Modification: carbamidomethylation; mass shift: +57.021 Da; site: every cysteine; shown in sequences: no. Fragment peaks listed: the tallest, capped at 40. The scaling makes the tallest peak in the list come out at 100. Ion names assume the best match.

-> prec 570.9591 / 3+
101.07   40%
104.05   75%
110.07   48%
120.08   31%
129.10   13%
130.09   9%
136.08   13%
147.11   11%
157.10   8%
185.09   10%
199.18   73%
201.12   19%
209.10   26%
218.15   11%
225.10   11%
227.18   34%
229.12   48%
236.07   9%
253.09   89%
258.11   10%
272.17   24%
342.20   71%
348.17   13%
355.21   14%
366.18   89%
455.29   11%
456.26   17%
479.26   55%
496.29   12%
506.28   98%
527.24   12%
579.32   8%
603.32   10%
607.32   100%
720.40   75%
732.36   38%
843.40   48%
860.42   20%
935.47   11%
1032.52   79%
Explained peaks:
ion	m/z
y1	147.11
y2	218.15
y3	355.21
y4	456.26
y5	603.32
y6	732.36
y7	860.42
b2	253.09
b3	366.18
b4	479.26
b5	607.32
b6	720.40
y1-18	129.10
y1-17	130.09
y2-17	201.12
y7-17	843.40
b3-18	348.17
a2	225.10
a5	579.32
int. LL-28	199.18
int. HA	209.10
int. LL	227.18
int. QE	258.11
imm. Q	101.07
imm. M	104.05
imm. H	110.07
imm. F	120.08
Likeliest peptide: DHLLQLMQEFTHAK (99%)
Mods: none
Mass error: -0.3 ppm
Matched intensity: 71%
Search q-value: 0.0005
Observed mass: 1709.855 Da
Order not shown by the fragments: D1-H2

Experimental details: Peptides were produced with trypsin as the protease. The spectra were recorded on Q Exactive. Peaks come from MaxQuant's processed lists, in which most multiply charged fragments are given as 1+.